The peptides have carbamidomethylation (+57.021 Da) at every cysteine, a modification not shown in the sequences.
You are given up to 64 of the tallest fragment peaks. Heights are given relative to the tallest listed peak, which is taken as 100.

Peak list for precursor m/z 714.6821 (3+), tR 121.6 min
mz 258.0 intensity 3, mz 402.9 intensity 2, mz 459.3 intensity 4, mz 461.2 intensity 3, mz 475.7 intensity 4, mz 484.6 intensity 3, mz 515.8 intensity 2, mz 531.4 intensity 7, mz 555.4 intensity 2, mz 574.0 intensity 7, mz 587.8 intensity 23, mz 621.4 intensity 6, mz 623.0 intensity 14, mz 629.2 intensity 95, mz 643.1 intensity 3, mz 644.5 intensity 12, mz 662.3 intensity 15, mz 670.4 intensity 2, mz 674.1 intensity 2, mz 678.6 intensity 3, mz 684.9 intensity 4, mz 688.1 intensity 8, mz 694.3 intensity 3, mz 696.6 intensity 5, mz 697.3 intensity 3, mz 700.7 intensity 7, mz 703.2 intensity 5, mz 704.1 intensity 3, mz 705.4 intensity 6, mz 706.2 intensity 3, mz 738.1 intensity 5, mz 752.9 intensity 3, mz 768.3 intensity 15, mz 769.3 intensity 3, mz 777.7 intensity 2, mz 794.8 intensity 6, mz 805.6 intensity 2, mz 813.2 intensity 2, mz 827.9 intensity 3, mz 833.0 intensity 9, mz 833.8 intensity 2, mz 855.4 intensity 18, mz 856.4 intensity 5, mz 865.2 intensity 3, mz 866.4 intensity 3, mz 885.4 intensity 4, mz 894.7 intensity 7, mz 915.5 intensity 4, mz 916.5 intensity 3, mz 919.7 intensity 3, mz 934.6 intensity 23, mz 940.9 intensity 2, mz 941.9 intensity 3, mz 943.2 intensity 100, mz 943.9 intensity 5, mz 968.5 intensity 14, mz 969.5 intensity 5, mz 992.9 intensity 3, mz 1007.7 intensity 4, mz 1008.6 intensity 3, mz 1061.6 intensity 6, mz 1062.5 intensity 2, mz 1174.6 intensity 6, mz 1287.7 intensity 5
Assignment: [Carbamyl]-DVPEALHQQILSFCEANK
Confidence: 80%
Annotation: 461.2 is y4; 621.4 is y5; 768.3 is y6; 855.4 is y7; 968.5 is y8; 738.1 is y12++; 894.7 is y15++; 943.2 is y16++; 629.2 is y16+++; 662.3 is y17+++; 555.4 is b5; 1061.6 is b9; 531.4 is b9++; 1174.6 is b10; 587.8 is b10++; 1287.7 is b11; 644.5 is b11++; 688.1 is b12++; 623.0 is y16-H2O+++; 915.5 is b8-H2O; 769.3 is y6 iso1; 856.4 is y7 iso1; 969.5 is y8 iso1; 1062.5 is b9 iso1

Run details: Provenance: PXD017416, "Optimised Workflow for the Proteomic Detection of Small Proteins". This one is from Bacillus subtilis subsp. subtilis str. 168. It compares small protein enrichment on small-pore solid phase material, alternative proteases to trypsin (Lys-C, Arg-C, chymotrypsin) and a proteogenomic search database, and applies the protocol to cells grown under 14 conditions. Sample details: strain: 168 trp+; material: cells; extract: Lys-C digest; method: LTQ Orbitrap Elite, CID. The protease used was trypsin. The fragments were produced by CID. Low-resolution MS/MS; allow 0.5 m/z on fragment masses.